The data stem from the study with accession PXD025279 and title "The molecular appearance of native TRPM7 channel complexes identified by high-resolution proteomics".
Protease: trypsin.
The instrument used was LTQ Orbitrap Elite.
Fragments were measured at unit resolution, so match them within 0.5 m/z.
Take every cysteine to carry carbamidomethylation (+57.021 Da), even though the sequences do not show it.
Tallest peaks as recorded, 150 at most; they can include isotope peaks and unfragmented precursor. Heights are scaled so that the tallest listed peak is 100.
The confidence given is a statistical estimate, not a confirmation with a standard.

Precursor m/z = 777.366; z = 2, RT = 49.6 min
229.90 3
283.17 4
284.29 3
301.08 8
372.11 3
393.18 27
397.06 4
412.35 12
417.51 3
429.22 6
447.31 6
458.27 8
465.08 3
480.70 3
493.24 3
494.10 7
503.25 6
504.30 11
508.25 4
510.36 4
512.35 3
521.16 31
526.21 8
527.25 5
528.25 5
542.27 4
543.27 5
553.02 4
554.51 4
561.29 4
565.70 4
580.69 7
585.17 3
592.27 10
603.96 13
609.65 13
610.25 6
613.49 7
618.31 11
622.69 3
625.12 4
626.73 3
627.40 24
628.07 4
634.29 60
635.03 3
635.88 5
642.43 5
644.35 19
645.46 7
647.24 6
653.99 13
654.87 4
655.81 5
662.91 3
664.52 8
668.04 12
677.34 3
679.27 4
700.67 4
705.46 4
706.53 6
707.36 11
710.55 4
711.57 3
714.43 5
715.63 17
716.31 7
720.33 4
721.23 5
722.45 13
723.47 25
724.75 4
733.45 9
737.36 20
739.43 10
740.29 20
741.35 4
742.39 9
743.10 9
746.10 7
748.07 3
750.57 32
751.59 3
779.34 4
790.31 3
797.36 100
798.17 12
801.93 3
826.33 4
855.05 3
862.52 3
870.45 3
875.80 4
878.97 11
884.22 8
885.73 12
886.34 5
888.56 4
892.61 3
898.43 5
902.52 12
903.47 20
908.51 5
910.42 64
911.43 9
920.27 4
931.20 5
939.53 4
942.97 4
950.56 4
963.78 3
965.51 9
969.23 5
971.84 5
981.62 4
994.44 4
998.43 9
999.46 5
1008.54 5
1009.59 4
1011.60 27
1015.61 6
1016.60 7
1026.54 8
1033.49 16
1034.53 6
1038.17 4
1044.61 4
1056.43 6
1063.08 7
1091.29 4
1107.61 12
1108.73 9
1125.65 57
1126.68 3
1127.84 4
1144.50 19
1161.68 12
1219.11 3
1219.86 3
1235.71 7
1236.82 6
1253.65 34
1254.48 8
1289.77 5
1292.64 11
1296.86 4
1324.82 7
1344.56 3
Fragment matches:
797.36 y6
910.42 y7
634.29 y5
1125.65 y9
1253.65 y10
521.16 y4
393.18 y3
1011.60 y8
627.40 y10++ or b6-NH3
903.47 b8-NH3
740.29 b7-NH3
644.35 b6
1144.50 b10-NH3
1033.49 b9
653.99 y11-H2O++
1161.68 b10
902.52 b8-H2O
412.35 b4-NH3
798.17 y6 13C
1107.61 y9-H2O
1292.64 b11
504.30 y4-NH3
739.43 b7-H2O
1108.73 y9-H2O 13C
911.43 y7 13C
526.21 b5-NH3
301.08 b3
1254.48 y10 13C
645.46 b6 13C
1235.71 y10-H2O
429.22 b4
503.25 y4-H2O
1236.82 y10-H2O 13C
1034.53 b9 13C
543.27 b5
283.17 b3-H2O
741.35 b7-NH3 13C
1126.68 y9 13C
Sequence: DNAQNTLYLQMS[Formyl]K - 90%
Mods: formylation on S12 | Molecular formula: C65H104N18O24S | Monoisotopic mass: 1552.7192 Da | Bond coverage: 9 of 12 | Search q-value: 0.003 | Order not fixed by the main ion series: D1-A3, S12-K13